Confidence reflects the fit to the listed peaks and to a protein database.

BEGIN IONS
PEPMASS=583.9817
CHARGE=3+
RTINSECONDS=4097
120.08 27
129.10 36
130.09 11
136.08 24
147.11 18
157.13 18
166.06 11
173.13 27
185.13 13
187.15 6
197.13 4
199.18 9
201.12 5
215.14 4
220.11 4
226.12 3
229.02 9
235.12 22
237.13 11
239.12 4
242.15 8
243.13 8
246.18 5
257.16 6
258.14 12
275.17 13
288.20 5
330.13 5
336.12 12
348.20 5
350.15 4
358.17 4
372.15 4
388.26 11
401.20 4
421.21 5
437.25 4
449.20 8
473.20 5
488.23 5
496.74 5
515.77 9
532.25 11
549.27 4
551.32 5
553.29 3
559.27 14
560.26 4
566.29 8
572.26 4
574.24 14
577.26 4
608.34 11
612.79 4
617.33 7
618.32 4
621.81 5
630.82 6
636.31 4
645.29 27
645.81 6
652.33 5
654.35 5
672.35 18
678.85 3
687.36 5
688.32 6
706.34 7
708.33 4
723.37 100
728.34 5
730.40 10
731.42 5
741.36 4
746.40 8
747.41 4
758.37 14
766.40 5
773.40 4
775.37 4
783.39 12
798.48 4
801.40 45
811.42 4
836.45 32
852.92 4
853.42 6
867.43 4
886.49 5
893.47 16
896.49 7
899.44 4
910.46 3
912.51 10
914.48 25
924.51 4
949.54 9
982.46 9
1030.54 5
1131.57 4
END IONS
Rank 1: TKEEALELIN[Deamidated]GYIQK
Confidence in the match: 99%
Alternative assignments: -
Mods: deamidation on N10
Elemental formula: C78H128N18O27
Theoretical neutral mass: 1748.9196 Da
Error: +2.1 ppm
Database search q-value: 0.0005
Measured neutral mass: 1748.923 Da
Residues whose order the peaks leave open: T1-E4
Fragment ions:
129.10: y1-H2O
130.09: y1-NH3
136.08: imm. Y
147.11: y1
157.13: int AL-CO
185.13: int AL
215.14: int LE-CO
242.15: int IQ
243.13: int LE
257.16: y2-H2O
258.14: y2-NH3
275.17: y2
330.13: int EEA
336.12: int N[Deamidated]GY
388.26: y3
401.20: b7(2+)
449.20: int IN[Deamidated]GY
488.23: b4
551.32: y4
559.27: b5
608.34: y5
654.35: b6-H2O
672.35: b6
687.36: y12-H2O(2+)
706.34: y6-NH3
723.37: y6
783.39: b7-H2O
801.40: b7
836.45: y7
886.49: a8
896.49: b8-H2O
914.48: b8
949.54: y8

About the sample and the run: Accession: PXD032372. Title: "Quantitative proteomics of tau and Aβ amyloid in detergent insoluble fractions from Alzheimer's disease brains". The sample was prepared from Homo sapiens. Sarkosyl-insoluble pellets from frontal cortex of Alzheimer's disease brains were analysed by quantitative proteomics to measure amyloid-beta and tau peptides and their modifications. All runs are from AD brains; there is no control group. Experimental condition: material: frontal cortex; clinical group: Alzheimer's disease. The protease used was trypsin. Precursors were fragmented using HCD; instrument: Orbitrap Eclipse.